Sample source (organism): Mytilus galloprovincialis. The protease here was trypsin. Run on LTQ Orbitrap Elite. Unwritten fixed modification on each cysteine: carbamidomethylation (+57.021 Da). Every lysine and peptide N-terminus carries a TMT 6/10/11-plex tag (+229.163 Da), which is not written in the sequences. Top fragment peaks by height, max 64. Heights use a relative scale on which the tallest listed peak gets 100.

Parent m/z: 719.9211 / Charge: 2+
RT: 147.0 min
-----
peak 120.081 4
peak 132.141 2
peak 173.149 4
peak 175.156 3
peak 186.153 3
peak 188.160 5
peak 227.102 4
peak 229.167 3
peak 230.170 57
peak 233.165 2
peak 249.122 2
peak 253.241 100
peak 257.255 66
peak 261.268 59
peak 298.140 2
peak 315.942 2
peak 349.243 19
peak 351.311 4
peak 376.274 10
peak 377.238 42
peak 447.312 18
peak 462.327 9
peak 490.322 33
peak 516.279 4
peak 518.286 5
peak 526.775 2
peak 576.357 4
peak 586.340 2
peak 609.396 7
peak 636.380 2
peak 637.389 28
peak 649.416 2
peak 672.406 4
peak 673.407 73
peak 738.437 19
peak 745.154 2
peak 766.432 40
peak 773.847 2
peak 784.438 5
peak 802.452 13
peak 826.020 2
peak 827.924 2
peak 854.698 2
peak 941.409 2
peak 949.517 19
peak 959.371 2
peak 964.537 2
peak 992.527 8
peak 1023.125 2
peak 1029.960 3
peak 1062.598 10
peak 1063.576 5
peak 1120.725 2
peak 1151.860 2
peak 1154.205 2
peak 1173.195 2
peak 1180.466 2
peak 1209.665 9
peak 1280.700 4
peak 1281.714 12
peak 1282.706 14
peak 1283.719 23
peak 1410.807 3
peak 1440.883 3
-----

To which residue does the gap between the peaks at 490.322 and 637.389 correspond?
gap=147.067; residue=phenylalanine (F); residue mass=147.068

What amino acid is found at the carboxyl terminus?
Lysine [K].

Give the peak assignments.
376.274 -> y1 | 447.312 -> y2 | 576.357 -> y3 | 673.407 -> y4 | 802.452 -> y5 | 949.517 -> y6 | 1062.598 -> y7 | 377.238 -> b1 | 490.322 -> b2 | 637.389 -> b3 | 766.432 -> b4 | 992.527 -> b6 | 784.438 -> y5-H2O | 349.243 -> a1 | 462.327 -> a2 | 609.396 -> a3 | 738.437 -> a4 | 964.537 -> a6 | 227.102 -> int. EP | 298.140 -> int. PEA | 120.081 -> Imm-F | 230.170 -> whole tag

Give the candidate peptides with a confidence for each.
* FIFEPEAK	99%

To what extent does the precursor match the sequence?
The calculated value is m/z 719.9210, and the resulting error is +0.2 ppm.

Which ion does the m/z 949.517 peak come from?
The annotation at m/z 949.517 is y6, which stands for the last 6 residues (FEPEAK), charge 1+.

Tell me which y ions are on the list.
y1, y2, y3, y4, y5, y6 and y7.

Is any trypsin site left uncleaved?
No site was missed.